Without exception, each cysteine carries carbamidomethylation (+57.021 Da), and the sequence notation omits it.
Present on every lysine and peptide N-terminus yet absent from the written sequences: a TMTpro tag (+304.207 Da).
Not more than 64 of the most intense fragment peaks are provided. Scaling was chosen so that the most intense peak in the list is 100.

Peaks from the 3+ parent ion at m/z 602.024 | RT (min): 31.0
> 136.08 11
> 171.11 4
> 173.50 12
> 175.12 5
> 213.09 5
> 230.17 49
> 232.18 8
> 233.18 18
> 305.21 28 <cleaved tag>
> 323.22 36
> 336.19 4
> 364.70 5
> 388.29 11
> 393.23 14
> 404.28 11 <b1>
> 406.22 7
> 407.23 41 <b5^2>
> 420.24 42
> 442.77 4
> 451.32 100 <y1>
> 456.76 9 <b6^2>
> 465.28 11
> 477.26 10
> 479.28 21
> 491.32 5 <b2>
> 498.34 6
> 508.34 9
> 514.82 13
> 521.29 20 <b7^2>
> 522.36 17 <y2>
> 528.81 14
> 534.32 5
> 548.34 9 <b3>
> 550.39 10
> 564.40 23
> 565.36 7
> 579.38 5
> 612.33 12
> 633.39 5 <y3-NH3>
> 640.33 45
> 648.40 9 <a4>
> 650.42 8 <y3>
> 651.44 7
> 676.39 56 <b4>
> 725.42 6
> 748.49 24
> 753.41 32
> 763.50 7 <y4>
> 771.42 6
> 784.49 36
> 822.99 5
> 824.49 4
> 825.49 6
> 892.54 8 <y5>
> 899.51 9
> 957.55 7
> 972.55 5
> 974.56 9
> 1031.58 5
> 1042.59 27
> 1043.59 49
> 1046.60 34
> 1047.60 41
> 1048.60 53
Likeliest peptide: VSGQHVEIQAK (0.99)
Explained intensity: 30%
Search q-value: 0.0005
Source protein: Repulsive guidance molecule BMP co-receptor a (Rgma, D4A188)
Protein positions: 266-276
Organism: Rattus norvegicus
Neutral mass: 1803.050 Da
Order not shown by the fragments: none

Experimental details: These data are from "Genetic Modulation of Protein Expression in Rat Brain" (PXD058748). The sample was taken from Rattus norvegicus. Sample details: material: whole brain. Enzyme: trypsin. Instrument: Orbitrap Fusion (fragmentation by HCD).